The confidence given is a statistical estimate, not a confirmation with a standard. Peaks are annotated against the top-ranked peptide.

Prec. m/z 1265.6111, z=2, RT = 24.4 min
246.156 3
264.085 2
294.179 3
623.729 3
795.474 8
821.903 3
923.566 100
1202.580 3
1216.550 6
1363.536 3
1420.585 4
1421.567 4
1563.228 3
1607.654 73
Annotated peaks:
m/z 923.566: y8
m/z 1607.654: b14
Candidates:
1) QLEAEETAEFEDQSVILPPQEK (confidence 60%)

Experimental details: Sampled organism(s): Homo sapiens. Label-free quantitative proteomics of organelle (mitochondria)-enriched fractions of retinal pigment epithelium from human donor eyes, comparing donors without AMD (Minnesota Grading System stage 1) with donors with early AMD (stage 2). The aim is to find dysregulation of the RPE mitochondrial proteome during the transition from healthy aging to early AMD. Recorded for this sample: material: retinal pigment epithelium, organelle-enriched fraction; clinical group: no AMD (Minnesota Grading System stage 1). Digestion enzyme: trypsin. Mass spectrometer used: Orbitrap Fusion Lumos.